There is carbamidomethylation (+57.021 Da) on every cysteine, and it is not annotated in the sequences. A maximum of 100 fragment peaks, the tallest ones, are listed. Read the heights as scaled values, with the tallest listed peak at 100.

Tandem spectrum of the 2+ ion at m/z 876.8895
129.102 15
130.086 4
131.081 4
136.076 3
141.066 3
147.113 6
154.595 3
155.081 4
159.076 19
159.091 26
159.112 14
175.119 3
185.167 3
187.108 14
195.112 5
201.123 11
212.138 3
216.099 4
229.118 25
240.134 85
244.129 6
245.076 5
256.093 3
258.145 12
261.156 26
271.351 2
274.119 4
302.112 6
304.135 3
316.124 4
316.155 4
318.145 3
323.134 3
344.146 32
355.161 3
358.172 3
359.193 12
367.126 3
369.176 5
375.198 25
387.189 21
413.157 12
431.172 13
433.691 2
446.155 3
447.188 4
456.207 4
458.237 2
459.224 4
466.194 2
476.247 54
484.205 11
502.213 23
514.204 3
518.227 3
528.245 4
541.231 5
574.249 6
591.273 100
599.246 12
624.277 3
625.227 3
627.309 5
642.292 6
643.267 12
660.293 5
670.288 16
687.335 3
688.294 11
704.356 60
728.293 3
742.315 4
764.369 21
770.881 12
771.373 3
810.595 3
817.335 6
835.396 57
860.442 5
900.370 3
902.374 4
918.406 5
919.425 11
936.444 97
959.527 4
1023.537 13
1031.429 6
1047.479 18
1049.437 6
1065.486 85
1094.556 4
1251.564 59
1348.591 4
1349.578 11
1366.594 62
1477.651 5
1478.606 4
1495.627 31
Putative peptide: ASVEDWETMIDTNNK (prob. 99%)
Elemental formula: C73H113N19O29S
Monoisotopic mass: 1751.7672 Da
Mass error: -1.6 ppm
Explained intensity: 82%
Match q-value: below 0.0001
Protein: NADP-dependent 3-hydroxy acid dehydrogenase YdfG (ydfG, P39831)
Location: 94-108
Organism: Escherichia coli
Fragment ions:
y1-H2O 129.10
y1-NH3 130.09
a2 131.08
b2-H2O 141.07
y1 147.11
b2 159.08
imm(W) 159.09
int(SV-CO) 159.11
int(SV) 187.11
int(VE-CO) 201.12
int(TN) 216.10
int(VE) 229.12
b3-H2O 240.13
y2-NH3 244.13
int(ED) 245.08
b3 258.15
y2 261.16
int(DW-CO) 274.12
int(DW) 302.11
int(VED) 344.15
y3-NH3 358.17
a4 359.19
b4-H2O 369.18
y3 375.20
b4 387.19
y4-H2O 458.24
y4-NH3 459.22
y4 476.25
b5-H2O 484.21
b5 502.21
y5-NH3 574.25
y5 591.27
a6 660.29
b6-H2O 670.29
y6-NH3 687.34
b6 688.29
y6 704.36
b7 817.34
y7 835.40
b8-H2O 900.37
y8-NH3 919.43
y8 936.44
y9-H2O 1047.48
y9 1065.49
y10 1251.56
y11-H2O 1348.59
y11-NH3 1349.58
y11 1366.59
y12-NH3 1478.61
y12 1495.63

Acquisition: Source organism: Escherichia coli. Sample conditions: strain: K-12; material: cell pellet; medium: M9 minimal medium with glucose. Enzyme used for proteolysis: trypsin. MS2 spectra: HCD, acquired on Q Exactive Plus.